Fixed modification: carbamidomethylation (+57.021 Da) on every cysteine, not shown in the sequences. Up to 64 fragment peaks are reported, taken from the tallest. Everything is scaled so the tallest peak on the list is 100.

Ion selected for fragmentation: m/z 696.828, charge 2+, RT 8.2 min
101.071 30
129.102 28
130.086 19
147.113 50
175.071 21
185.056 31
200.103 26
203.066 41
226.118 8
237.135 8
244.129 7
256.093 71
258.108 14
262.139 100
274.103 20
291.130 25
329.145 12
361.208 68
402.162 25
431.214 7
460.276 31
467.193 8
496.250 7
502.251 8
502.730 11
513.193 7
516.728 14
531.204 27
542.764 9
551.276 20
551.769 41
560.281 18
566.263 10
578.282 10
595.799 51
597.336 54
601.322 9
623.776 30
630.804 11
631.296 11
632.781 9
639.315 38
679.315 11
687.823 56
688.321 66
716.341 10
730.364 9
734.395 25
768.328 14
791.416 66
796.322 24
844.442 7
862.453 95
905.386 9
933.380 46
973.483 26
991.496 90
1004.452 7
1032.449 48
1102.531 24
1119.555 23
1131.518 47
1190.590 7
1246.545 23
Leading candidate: DSAQEAGHHVVDK (confidence 0.99)
PTMs: none
Molecular formula: C57H89N19O22
Calculated monoisotopic mass: 1391.6430 Da
Share of listed intensity explained: 93%
Cleavages seen: 12 of 12
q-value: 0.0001
Observed mass: 1391.641 Da
Residues whose order the peaks leave open: none
Annotated peaks:
262.139,y2
862.453,y8
991.496,y9
256.093,b3-H2O
361.208,y3
791.416,y7
688.321,precursor-NH3 2+
687.823,precursor-H2O 2+
597.336,y5
595.799,y11 2+
147.113,y1
1032.449,b10
1131.518,b11
933.380,b9
551.769,y10-NH3 2+
203.066,b2
639.315,y12 2+
185.056,b2-H2O
460.276,y4
623.776,b12 2+
101.071,immonium Q
129.102,y1-H2O
531.204,b5
200.103,int(AQ)
973.483,y9-H2O
402.162,b4
734.395,y6
796.322,b8
1102.531,y10-NH3
1119.555,y10
1246.545,b12
175.071,a2
551.276,y10-H2O 2+
274.103,b3
130.086,y1-NH3
560.281,y10 2+
516.728,b10 2+
768.328,a8
258.108,int(QE)
329.145,int(AQE)
630.804,y12-NH3 2+
566.263,b11 2+
905.386,a9
467.193,b9 2+
237.135,int(HV)
244.129,y2-H2O
513.193,b5-H2O
1004.452,a10
431.214,int(GHHV)
496.250,y9 2+
844.442,y8-H2O
1190.590,y11

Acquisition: The enzyme used for digestion was trypsin. The measurements used Orbitrap Exploris 480 as the mass spectrometer and HCD for fragmentation.